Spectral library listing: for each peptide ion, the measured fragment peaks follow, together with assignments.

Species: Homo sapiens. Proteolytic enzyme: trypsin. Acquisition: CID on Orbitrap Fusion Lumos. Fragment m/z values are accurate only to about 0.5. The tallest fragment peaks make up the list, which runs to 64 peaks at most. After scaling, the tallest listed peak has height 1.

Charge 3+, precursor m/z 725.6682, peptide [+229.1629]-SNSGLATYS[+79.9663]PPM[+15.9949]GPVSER
391.25	0.265 [y3]
421.74	0.108
430.96	0.150
473.32	0.197
493.44	1.000 [y9^2]
503.33	0.112
527.96	0.353 [y10-H3PO4^2]
533.33	0.131
546.84	0.151 [b9-H3PO4^2]
572.11	0.106
575.38	0.274 [b4]
576.76	0.197 [y10^2]
577.50	0.150
581.37	0.337
586.50	0.693
587.41	0.115
595.33	0.216 [b10-H3PO4^2]
606.97	0.113
609.42	0.634 [y11-H3PO4^2]
644.25	0.350 [y6]
645.34	0.130 [y6 13C]
654.35	0.094
655.83	0.138
658.28	0.126 [y11^2]
660.30	0.790
665.78	0.249
671.98	0.995
676.96	0.388
678.49	0.121
681.08	0.143
682.34	0.164
687.02	0.118
699.04	0.121
701.41	0.535
704.79	0.665
706.29	0.122
708.51	0.364 [y12^2]
709.42	0.239
710.64	0.152
714.10	0.256
717.11	0.553
746.02	0.116 [b13-H3PO4^2]
759.55	0.803 [b6]
766.25	0.094 [b12^2]
791.30	0.109 [y7]
793.91	0.094
802.72	0.185
820.64	0.098
824.26	0.124
842.42	0.181 [b7-H2O]
844.08	0.346
851.80	0.158
860.40	0.468 [b7]
861.48	0.135 [b7 13C]
884.10	0.099
888.31	0.719 [y8]
889.36	0.270 [y8 13C]
892.84	0.178 [b15^2]
948.91	0.109
952.04	0.093 [b17-H3PO4^2]
1023.36	0.368 [b8]
1092.53	0.209 [b9-H3PO4]
1152.37	0.099 [y10]
1217.39	0.114
Posterior probability: 99%

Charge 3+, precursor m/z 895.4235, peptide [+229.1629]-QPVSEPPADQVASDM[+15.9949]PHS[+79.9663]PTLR
358.16	0.170 [b1]
381.11	0.080
395.71	0.071
468.43	0.069
486.22	0.321 [y4]
509.42	0.259
517.91	0.069
554.39	0.107 [b3]
555.25	0.098
618.72	0.060 [y10^2]
639.96	0.104 [b10^2]
644.31	0.062
645.34	0.072 [y11-H2O^2]
653.15	0.064 [y5]
689.15	0.185 [b11^2]
689.83	0.076
724.93	0.083 [b12^2]
758.99	0.087 [y13-H2O^2]
770.35	0.764 [b5]
771.31	0.250 [b5 13C]
789.34	0.214 [y7-H3PO4]
790.21	0.102
835.56	0.203
836.33	0.084
841.76	0.641
846.55	0.197
847.61	0.072
868.21	0.254
869.43	0.094
870.96	0.156
872.40	0.137
874.28	1.000
875.10	0.063
875.85	0.462
877.36	0.073
880.66	0.059
881.44	0.064
883.52	0.121
887.41	0.107 [y7]
909.00	0.260 [y17-H3PO4^2]
933.20	0.063
936.24	0.060
949.14	0.070
957.97	0.173 [y17^2]
1016.93	0.247 [b17^2 or y19-H3PO4^2]
1042.25	0.060
1051.25	0.522 [b18-H3PO4^2]
1100.04	0.057
1115.29	0.099 [y20^2 or y21-H3PO4^2]
1150.60	0.161 [b9]
1155.59	0.067
1164.11	0.128 [y21^2]
1164.87	0.076
1236.40	0.058 [y10]
1237.49	0.090
1246.96	0.188
1256.16	0.090
1278.68	0.066 [b10]
1307.45	0.090 [y11]
1308.53	0.070
1378.64	0.057
1449.87	0.065
1650.77	0.109 [b14]
1651.94	0.171
Posterior probability: 98%